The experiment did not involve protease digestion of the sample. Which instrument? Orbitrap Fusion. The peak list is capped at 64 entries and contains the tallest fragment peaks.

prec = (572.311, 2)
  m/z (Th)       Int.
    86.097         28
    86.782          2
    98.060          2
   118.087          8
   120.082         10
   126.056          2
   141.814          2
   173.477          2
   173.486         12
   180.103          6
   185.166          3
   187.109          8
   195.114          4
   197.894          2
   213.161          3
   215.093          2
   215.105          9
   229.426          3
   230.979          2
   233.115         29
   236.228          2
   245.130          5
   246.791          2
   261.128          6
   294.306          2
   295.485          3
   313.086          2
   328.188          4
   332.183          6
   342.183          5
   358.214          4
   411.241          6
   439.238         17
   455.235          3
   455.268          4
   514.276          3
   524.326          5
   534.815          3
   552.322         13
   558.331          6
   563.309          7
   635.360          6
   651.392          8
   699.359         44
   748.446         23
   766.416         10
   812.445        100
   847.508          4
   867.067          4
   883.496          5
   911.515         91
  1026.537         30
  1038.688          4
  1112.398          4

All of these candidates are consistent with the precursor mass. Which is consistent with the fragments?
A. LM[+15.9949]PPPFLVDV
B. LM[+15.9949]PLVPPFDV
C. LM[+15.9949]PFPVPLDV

The peptide is LM[+15.9949]PPPFLVDV (A). Matching the b and y ions to the spectrum gives 10 for A, 6 for B and 6 for C.

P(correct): 99%
Labelled peaks:
m/z 812.445: b7
m/z 911.515: b8
m/z 699.359: b6
m/z 1026.537: b9
m/z 233.115: y2
m/z 86.097: L/I immonium
m/z 748.446: b7-64
m/z 439.238: internal PPPF
m/z 552.322: internal PPPFL
m/z 120.082: F immonium
m/z 215.105: y2-18
m/z 118.087: y1
m/z 651.392: internal PPPFLV
m/z 563.309: prec-18(2+)
m/z 635.360: b6-64
m/z 261.128: b2
m/z 332.183: y3
m/z 883.496: y8
m/z 342.183: internal PPF
m/z 245.130: internal PF
m/z 455.268: internal PPFL
m/z 328.188: internal LVD
m/z 847.508: b8-64
m/z 358.214: internal PFL
m/z 195.114: internal PP
m/z 185.166: internal LV-28
m/z 455.235: b4
m/z 213.161: internal LV